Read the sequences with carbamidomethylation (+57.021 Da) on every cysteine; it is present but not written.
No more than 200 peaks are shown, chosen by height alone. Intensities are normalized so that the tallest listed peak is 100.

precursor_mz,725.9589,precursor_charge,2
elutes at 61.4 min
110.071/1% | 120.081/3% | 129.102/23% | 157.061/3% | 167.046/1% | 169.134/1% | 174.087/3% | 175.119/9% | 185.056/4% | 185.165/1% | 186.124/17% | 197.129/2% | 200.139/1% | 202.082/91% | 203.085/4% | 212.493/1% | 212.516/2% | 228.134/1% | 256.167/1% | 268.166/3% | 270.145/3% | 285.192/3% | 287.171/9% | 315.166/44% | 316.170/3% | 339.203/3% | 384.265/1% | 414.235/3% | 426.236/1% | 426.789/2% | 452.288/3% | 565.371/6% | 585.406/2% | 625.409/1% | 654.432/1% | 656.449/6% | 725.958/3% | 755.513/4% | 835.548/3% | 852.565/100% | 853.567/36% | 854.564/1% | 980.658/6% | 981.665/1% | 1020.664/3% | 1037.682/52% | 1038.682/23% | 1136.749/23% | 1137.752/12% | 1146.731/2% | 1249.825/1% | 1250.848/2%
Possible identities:
* SNIVGKPVAALLLR: 99%
Modified residues: none | Calculated mass: 1449.9031 Da | Precursor error: +0.1 ppm | Matched intensity: 91% | Cleavages seen: 9 of 13 | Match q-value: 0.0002 | Measured neutral mass: 1449.903 Da | Stretches of unproven order: S1-N2, A10-L13
Marked peaks:
m/z 169.13: int PV-CO
m/z 174.09: a2
m/z 175.12: y1
m/z 185.06: b2-NH3
m/z 186.12: int GK
m/z 197.13: int PV
m/z 200.14: int NI-CO
m/z 202.08: b2
m/z 203.09: b2 13C
m/z 228.13: int NI
m/z 256.17: int AAL
m/z 268.17: int PVA
m/z 285.19: int VGK
m/z 287.17: a3
m/z 315.17: b3
m/z 316.17: b3 13C
m/z 339.20: int PVAA
m/z 414.24: b4
m/z 426.79: y8 2+
m/z 452.29: int PVAAL
m/z 565.37: int PVAALL
m/z 585.41: y5
m/z 656.45: y6
m/z 725.96: precursor 2+
m/z 755.51: y7
m/z 852.57: y8
m/z 853.57: y8 13C
m/z 854.56: y8 13C2
m/z 980.66: y9
m/z 981.67: y9 13C
m/z 1020.66: y10-NH3
m/z 1037.68: y10
m/z 1038.68: y10 13C
m/z 1136.75: y11
m/z 1137.75: y11 13C
m/z 1249.83: y12

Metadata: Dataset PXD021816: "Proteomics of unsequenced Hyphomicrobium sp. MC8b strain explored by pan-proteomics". Organism(s): Hyphomicrobium sp. MC8b. Recorded for this sample: strain: MC8b; material: cells; medium: mineral minimal medium; time: exponential phase; genome: PRJEB40967. Proteins were digested with trypsin. Acquisition was done on Q Exactive HF.